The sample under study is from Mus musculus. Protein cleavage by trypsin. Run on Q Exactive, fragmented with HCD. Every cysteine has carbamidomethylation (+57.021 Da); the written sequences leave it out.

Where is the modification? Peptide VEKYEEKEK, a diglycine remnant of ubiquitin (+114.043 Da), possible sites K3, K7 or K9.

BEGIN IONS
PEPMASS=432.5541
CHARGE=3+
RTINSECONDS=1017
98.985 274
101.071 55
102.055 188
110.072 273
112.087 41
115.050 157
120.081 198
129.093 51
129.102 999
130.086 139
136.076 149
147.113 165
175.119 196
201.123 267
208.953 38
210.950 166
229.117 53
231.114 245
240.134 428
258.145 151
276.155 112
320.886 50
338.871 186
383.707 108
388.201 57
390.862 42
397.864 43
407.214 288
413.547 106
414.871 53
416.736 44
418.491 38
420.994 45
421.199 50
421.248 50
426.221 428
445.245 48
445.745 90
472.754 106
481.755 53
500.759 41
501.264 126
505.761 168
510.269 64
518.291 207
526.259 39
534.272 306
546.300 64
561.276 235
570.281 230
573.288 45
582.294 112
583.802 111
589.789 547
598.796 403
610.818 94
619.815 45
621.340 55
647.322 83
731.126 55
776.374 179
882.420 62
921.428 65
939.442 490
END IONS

There is a fit between y1 at 147.113 and y2 at 276.155 and K7, and none between y1 at 147.113 and y2 at 276.155 and K9. Fits K7, not K3: y3 at 518.291, y5 at 776.374 and y6 at 939.442. The modification sits at K7, so the peptide is VEKYEEK[GG]EK.

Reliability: firm
Explained peaks: [(102.055, "imm. E"), (129.102, "y1-H2O"), (130.086, "y1-NH3"), (136.076, "imm. Y"), (147.113, "y1"), (201.123, "a2"), (229.117, "b2"), (258.145, "y2-H2O"), (276.155, "y2"), (501.264, "y3-NH3"), (518.291, "y3"), (534.272, "y7^2"), (589.789, "y8-H2O^2"), (598.796, "y8^2"), (776.374, "y5"), (921.428, "y6-H2O"), (939.442, "y6")]